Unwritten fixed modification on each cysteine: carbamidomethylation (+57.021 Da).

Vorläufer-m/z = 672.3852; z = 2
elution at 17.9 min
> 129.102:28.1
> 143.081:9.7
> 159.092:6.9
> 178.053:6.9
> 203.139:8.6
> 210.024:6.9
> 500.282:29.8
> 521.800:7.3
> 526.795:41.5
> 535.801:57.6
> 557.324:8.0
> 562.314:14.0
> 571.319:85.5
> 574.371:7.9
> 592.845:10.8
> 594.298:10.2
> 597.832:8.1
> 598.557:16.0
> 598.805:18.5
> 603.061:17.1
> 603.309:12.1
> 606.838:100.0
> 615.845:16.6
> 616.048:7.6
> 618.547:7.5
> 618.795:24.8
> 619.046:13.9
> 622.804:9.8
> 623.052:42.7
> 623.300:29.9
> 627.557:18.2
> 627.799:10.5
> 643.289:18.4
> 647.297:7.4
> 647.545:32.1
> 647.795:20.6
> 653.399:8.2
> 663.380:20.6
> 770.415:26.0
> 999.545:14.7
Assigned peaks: int. AA (143.08); y_2 (203.14); b_9^2+ (500.28); b_10-H2O^2+ (526.80); b_10^2+ (535.80); y_6-NH3 (557.32); b_11-H2O^2+ (562.31); b_11^2+ (571.32); b_12-H2O^2+ (597.83); b_12^2+ (606.84); y_12^2+ (615.85); parent-H2O^2+ (663.38); b_7 (770.42)
Top hit: IAARKDDTKAAAL (confidence 0.99)
Formula: C57H102N18O19; Precursor mass error: -0.8 ppm; Bonds covered: 6 of 12; Source protein: Ankyrin-3 (ANK3, Q12955); Taxon: Homo sapiens; Specificity: one end was not made by the enzyme

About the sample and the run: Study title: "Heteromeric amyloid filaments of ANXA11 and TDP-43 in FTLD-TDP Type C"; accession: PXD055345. Sampled organism(s): Homo sapiens. Recorded for this sample: material: prefrontal cortex, sarkosyl-insoluble filament extract; clinical group: FTLD-TDP type C; extract: sarkosyl-insoluble, chymotrypsin digest; fraction: 1. Cleaved with chymotrypsin. Mass spectrometer: Q Exactive Plus. Fragmentation method: HCD.